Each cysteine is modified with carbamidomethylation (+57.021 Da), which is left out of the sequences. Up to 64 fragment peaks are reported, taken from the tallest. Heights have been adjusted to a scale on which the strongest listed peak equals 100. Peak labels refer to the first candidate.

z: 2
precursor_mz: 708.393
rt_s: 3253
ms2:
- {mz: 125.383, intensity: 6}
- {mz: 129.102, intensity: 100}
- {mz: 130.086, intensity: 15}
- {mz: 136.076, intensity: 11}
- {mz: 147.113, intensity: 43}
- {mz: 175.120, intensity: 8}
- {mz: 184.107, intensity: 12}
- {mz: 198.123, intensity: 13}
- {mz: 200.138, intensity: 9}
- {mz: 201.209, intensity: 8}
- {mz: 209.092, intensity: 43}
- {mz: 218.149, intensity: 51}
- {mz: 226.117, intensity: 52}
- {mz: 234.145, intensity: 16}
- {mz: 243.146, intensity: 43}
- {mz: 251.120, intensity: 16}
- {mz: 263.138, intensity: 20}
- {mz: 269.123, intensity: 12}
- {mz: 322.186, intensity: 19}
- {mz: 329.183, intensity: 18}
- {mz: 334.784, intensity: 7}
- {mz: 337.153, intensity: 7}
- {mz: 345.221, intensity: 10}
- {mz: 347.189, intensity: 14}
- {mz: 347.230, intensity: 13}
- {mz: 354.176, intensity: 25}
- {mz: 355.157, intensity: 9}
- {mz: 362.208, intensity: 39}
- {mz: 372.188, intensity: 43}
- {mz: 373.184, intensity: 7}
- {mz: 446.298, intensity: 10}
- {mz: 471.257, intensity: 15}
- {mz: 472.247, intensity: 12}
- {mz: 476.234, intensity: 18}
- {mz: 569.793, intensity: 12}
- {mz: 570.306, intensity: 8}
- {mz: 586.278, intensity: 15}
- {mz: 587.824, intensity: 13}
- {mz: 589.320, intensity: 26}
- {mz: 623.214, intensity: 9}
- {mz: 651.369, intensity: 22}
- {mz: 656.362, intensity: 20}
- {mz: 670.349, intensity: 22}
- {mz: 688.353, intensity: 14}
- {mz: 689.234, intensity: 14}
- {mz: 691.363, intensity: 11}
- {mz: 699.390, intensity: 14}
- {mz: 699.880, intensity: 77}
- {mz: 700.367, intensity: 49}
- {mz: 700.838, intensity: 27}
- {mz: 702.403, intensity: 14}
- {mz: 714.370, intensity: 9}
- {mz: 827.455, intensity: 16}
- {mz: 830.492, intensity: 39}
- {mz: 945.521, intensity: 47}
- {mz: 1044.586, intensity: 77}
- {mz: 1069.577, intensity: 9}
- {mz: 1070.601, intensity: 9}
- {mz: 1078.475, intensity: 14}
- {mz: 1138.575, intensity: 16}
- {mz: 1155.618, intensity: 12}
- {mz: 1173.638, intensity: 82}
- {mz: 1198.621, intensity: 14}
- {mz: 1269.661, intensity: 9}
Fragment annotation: y1 at 147.113, y2 at 218.149, y3 at 347.189, y4 at 476.234, y5 at 589.320, y6 at 702.403, y7 at 830.492, y8 at 945.521, y9 at 1044.586, y10 at 1173.638, y11^2 at 651.369, b2 at 243.146, b3 at 372.188, b4 at 471.257, b5 at 586.278, b6 at 714.370, b7 at 827.455, b9 at 1069.577, b10 at 1198.621, b11 at 1269.661, y1-H2O at 129.102, y1-NH3 at 130.086, y2-H2O at 200.138, y3-H2O at 329.183, y10-H2O at 1155.618, b2-NH3 at 226.117, b3-H2O at 354.176, b3-NH3 at 355.157, p-H2O^2 at 699.390, p-NH3^2 at 699.880
Best hit: NKEVDKLLEEAK (prob. 0.99)
Mods: none; Theoretical neutral mass: 1414.7668 Da; Share of listed intensity explained: 64%; Backbone bonds with an ion: 11 of 11; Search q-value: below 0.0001; From protein: AppA (BATR1942_03325, A0ABM5LVI0); Location: 468-479; Species: Bacillus atrophaeus; Order not shown by the fragments: none

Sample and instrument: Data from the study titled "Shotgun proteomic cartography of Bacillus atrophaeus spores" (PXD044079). Sample: Bacillus atrophaeus ATCC 9372. Recorded for this sample: strain: ATCC 9372; material: spores; extract: SDS-PAGE single band, trypsin digest. Proteolytic enzyme: trypsin. Instrument = Q Exactive HF.